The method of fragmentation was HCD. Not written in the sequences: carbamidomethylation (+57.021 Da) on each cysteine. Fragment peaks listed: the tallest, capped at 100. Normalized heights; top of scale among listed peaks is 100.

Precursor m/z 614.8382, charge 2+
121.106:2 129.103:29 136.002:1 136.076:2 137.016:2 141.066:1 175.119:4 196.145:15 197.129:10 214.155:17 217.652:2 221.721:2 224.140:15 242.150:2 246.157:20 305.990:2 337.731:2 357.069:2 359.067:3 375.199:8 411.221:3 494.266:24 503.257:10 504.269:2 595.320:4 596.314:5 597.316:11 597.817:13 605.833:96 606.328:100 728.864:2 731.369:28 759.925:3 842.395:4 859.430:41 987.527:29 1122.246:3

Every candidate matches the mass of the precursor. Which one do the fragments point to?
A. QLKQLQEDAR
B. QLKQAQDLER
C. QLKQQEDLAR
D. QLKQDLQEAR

Answer: D (QLKQDLQEAR). Matched b and y ions per candidate: 7 for A, 6 for B, 7 for C and 9 for D.

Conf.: very high
Fragment matches: 606.328 p-NH3^2, 605.833 p-H2O^2, 859.430 y7, 987.527 y8, 731.369 y6, 494.266 y8^2, 246.157 y2, 214.155 a2, 224.140 b2-H2O, 503.257 y4, 375.199 y3, 595.320 b5-H2O, 175.119 y1, 842.395 y7-NH3, 242.150 b2